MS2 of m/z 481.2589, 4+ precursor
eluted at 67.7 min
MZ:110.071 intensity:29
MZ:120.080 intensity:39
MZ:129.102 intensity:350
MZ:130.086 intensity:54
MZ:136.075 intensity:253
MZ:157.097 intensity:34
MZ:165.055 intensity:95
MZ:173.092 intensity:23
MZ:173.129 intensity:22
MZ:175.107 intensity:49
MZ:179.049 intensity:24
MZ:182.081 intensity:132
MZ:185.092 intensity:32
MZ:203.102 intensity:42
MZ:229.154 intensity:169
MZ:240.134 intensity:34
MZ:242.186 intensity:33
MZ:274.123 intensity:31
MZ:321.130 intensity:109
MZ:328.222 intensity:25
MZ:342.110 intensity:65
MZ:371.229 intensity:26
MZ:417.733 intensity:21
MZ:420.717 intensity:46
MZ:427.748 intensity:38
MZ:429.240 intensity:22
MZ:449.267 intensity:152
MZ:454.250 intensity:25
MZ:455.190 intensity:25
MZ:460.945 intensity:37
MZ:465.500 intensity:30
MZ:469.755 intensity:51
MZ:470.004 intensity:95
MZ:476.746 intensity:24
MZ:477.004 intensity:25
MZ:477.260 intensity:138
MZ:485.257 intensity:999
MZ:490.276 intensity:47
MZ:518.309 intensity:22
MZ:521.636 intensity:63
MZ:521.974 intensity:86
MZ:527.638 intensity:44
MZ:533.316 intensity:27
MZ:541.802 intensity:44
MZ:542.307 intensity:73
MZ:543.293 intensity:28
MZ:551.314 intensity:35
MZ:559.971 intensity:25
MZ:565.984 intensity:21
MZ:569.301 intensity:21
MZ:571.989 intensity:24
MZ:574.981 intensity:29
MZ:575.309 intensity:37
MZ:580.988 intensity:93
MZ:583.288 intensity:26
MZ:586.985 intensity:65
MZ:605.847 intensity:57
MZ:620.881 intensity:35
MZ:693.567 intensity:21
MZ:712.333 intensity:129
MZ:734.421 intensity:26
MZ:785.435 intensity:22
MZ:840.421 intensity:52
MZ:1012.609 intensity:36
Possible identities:
1. AEREIVRDIKEKLC(+57.02)Y, 99%
Error: -1.4 ppm
Matched intensity: 51%
Bonds covered: 8 of 14
Observed mass: 1921.006 Da
What each peak is:
| m/z | ion |
|---|---|
| 136.08 | imm(Y) |
| 173.09 | a2 |
| 182.08 | y1 |
| 242.19 | internal IK |
| 274.12 | internal LC(+57.02) |
| 342.11 | y2 |
| 371.23 | internal IKE |
| 420.72 | y6(2+) |
| 427.75 | b7(2+) |
| 455.19 | y3 |
| 476.75 | b8-NH3(2+) |
| 477.00 | precursor-NH3(4+) |
| 477.26 | y7(2+) |
| 485.26 | b8(2+) |
| 527.64 | b13(3+) |
| 541.80 | b9(2+) |
| 580.99 | b14(3+) |
| 583.29 | y4 |
| 605.85 | b10(2+) |
| 712.33 | y5 |
| 734.42 | b12(2+) |
| 840.42 | y6 |

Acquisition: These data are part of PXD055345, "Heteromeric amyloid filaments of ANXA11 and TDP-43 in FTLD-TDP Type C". This sample is of Homo sapiens origin. Enzyme used for proteolysis: chymotrypsin. The peptide ions were fragmented by HCD; the mass spectrometer was Q Exactive Plus.